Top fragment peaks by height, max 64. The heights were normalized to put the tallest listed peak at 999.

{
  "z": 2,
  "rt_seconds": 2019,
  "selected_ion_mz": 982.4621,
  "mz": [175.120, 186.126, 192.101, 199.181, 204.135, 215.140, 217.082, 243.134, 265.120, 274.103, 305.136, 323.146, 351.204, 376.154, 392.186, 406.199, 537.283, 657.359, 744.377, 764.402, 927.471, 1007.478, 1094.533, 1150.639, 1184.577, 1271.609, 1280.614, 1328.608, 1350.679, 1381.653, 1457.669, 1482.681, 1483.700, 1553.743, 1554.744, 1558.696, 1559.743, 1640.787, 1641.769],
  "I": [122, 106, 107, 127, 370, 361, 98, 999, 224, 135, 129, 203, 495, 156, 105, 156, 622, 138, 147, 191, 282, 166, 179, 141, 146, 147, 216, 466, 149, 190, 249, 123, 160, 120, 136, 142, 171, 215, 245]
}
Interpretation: IEYTEGSEQYNIWFGK (99%)
Modified residues: none
Chemical formula: C91H126N20O29
Precursor mass error: +4.9 ppm
Explained intensity: 55%
Backbone bonds with an ion: 10 of 15
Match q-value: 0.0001
Precursor neutral mass: 1962.910 Da
Residues whose order the peaks leave open: I1-E2, E5-G6, E8-Q9, N11-I12, G15-K16
Peaks accounted for:
y(2) 204.14
y(3) 351.20
y(4) 537.28
y(6) 764.40
y(7) 927.47
y(9) 1184.58
y(10) 1271.61
y(12) 1457.67
y(13) 1558.70
b(2) 243.13
b(3) 406.20
y(2)-H2O 186.13
a(2) 215.14
internal-SE 217.08
internal-YT 265.12
internal-EGS 274.10

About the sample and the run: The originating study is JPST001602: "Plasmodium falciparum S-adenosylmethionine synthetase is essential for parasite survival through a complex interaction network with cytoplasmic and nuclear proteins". Experimental condition: organism: Plasmodium falciparum; strain: NF54; extract: streptavidin pull-down of biotinylated proteins; method: nanoLC-MS/MS Orbitrap Exploris 480 DDA positive mode. The digestion used trypsin. The experiment used HCD for fragmentation.